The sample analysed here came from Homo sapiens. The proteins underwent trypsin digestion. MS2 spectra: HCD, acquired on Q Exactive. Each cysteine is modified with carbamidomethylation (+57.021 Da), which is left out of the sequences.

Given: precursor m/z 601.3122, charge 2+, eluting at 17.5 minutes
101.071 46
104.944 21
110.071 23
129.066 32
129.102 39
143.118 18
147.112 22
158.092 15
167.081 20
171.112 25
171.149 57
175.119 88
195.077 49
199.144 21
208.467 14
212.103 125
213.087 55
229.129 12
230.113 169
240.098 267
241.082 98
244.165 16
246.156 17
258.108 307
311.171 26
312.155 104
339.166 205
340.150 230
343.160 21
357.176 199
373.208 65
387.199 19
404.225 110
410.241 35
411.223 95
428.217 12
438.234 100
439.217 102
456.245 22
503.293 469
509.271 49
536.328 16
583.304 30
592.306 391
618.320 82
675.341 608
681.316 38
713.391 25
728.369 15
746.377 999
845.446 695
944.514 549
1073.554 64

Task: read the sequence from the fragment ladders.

The precursor's neutral mass is 1200.610 Da, given m/z 601.3122 and charge 2+.

Here is the y series, read from the C-terminus and starting from water plus a proton (19.018):
y1 175.119: +156.101 = R
y2 246.156: +71.037 = A
y4 404.225: +158.069 = possibly A + S, or G + T (order not shown)
y5 503.293: +99.068 = V
y6 618.320: +115.027 = D
y7 675.341: +57.021 = G
y8 746.377: +71.036 = A
y9 845.446: +99.069 = V
y10 944.514: +99.068 = V
y11 1073.554: +129.040 = E
What remains between the final y ion and the whole peptide (MH+)? 128.06 = Q

b ions read from the N-terminal end; the starting point is a proton (1.007):
b2 258.108: +257.101 = possibly A + W, or C(+57.02) + P, or E + Q (order not shown)
b3 357.176: +99.068 = V
b4 456.245: +99.069 = V

So far the sequence reads QEVVAGDV<158.069>AR, with masses in place of the unread parts.

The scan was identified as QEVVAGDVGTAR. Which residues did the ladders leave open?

GT accounts for the 158.069 gap (calc. 158.069).
The whole peptide comes to 1200.610 Da, against 1200.610 measured.

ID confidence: very high, 99%
Fragment annotation: a1 101.071; internal AG 129.066; internal VA-CO 143.118; y1-NH3 158.092; internal VA 171.112; internal VV-CO 171.149; y1 175.119; internal VV 199.144; y2-NH3 229.129; a2 230.113; b2-H2O 240.098; b2-NH3 241.082; y2 246.156; b2 258.108; b3-H2O 339.166; b3-NH3 340.150; internal VAGD 343.160; b3 357.176; y4-NH3 387.199; y4 404.225; b4-H2O 438.234; b4-NH3 439.217; b4 456.245; y5 503.293; b5-H2O 509.271; precursor-H2O^2 592.306; y6 618.320; y7 675.341; b7-H2O 681.316; y8-H2O 728.369; y8 746.377; y9 845.446; y10 944.514; y11 1073.554